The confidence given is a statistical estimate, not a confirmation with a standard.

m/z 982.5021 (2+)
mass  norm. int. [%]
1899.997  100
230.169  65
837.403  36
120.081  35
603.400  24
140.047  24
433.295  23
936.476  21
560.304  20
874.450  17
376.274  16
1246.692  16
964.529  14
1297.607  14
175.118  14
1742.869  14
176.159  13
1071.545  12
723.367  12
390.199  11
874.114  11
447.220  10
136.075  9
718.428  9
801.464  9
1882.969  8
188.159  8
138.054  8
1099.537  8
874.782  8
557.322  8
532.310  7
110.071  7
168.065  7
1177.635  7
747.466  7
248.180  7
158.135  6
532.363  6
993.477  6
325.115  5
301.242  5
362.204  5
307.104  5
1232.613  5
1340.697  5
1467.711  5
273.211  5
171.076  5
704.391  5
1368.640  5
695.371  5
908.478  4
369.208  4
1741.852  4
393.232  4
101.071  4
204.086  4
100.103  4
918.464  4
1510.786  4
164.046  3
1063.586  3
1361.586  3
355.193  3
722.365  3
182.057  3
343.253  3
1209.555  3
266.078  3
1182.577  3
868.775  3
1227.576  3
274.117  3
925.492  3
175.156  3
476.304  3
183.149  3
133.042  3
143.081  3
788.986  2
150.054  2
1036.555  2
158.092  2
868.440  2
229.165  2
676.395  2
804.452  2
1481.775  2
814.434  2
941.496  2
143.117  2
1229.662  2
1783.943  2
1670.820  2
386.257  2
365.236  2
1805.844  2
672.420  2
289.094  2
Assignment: [+229.1629]-C[+57.0215]GLYNVYM[+15.9949]DAVGK[+229.1629]
Est. probability: 0.99
Elemental formula: C81[13C]8H140N18[15N]2O25S2 | Calculated mass: 1962.9949 Da | Mass error: -2.7 ppm | Matched intensity: 44% | Bonds covered: 12 of 12 | Protein: Dolichyl-diphosphooligosaccharide--protein glycosyltransferase subunit 1 (NEMVEDRAFT_v1g241029, A7RVR9) | Residues: 485-497 | Organism: Nematostella vectensis | Measured neutral mass: 1962.990 Da | Residues the ladder does not order: none
Fragment ions: 230.169 is cleaved tag; 837.403 is b5; 603.400 is y4; 433.295 is y2; 936.476 is b6; 560.304 is b3; 376.274 is y1; 964.529 is y7-CH4SO; 1297.607 is b9-CH4SO; 1071.545 is a7; 723.367 is b4; 390.199 is b1; 447.220 is b2; 136.075 is immonium Y; 718.428 is y5; 801.464 is y6-CH4SO; 1099.537 is b7; 532.310 is a3; 1177.635 is y9-CH4SO; 532.363 is y3; 362.204 is a1; 1340.697 is y10-CH4SO; 1467.711 is b11-CH4SO; 1368.640 is b10-CH4SO; 695.371 is a4; 908.478 is a6; 918.464 is b6-H2O; 1063.586 is y8-CH4SO; 1182.577 is b8-CH4SO; 133.042 is immonium C(cam)

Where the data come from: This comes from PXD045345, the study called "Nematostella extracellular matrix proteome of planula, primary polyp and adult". The analysed material came from Nematostella vectensis. Sample conditions: material: decellularized mesoglea (extracellular matrix). Proteolysis: trypsin. Source instrument: Q Exactive.